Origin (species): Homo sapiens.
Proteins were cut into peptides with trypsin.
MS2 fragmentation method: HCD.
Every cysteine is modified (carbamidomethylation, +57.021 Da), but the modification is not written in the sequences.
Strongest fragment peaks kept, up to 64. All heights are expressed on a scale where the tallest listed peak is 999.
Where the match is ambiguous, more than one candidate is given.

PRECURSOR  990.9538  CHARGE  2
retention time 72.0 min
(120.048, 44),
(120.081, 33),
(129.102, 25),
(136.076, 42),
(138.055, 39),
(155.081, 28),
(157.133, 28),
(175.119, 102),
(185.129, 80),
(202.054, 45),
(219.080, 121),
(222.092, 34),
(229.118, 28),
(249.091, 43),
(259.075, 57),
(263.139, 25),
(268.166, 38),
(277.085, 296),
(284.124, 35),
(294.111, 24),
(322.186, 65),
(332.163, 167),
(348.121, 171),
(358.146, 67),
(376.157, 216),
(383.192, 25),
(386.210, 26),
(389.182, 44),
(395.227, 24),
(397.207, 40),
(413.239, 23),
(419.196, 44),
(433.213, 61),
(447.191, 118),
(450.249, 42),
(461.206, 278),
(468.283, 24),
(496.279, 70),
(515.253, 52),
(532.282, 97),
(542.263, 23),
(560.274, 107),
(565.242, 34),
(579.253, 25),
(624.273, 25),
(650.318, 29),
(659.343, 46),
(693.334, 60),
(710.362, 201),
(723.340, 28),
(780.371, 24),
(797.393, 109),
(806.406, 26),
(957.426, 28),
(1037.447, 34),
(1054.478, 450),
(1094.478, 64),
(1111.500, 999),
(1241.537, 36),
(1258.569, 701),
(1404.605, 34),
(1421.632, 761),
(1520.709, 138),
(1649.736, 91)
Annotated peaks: 175.12 y1 +R | 322.19 y2 +F | 450.25 y3 +Q | 710.36 y5 +PY | 797.39 y6 +S | 957.43 y7 +C | 1054.48 y8 +P | 1111.50 y9 +G | 1258.57 y10 +F | 1421.63 y11 +Y | 1520.71 y12 +V | 1649.74 y13 +E | 185.13 b2 +LA | 332.16 b3 +M[Oxidation] | 461.21 b4 +E | 560.27 b5 +V | 723.34 b6 +Y | 693.33 y5-NH3 | 780.37 y6-NH3 | 1037.45 y8-NH3 | 1094.48 y9-NH3 | 1241.54 y10-NH3 | 1404.61 y11-NH3 | 268.17 b3-CH4SO | 397.21 b4-CH4SO | 496.28 b5-CH4SO | 542.26 b5-H2O | 659.34 b6-CH4SO | 806.41 b7-CH4SO | 157.13 a2 | 433.21 a4 | 532.28 a5 | 155.08 internal GP | 219.08 internal AM[Oxidation] | 229.12 internal EV | 249.09 internal M[Oxidation]E-CO | 259.08 internal M[Oxidation]E-H2O | 263.14 internal VY | 277.09 internal M[Oxidation]E | 348.12 internal AM[Oxidation]E | 358.15 internal M[Oxidation]EV-H2O | 376.16 internal M[Oxidation]EV | 389.18 internal PYQ | 447.19 internal AM[Oxidation]EV | 120.08 imm. F | 136.08 imm. Y
Proposed sequence: LAM[Oxidation]EVYFGPCSPYQFR
Confidence in the match: 99%
Mods: oxidation on M3
Formula: C91H129N21O25S2
Theoretical neutral mass: 1979.8910 Da
Mass error: +1.0 ppm
Backbone bonds with an ion: 13 of 15
Protein match: Flavin-containing monooxygenase 3 (FMO3, P31513)
Protein positions: 457-472
Protein's organism: Homo sapiens
Residues the ladder does not order: L1-A2, P12-Y13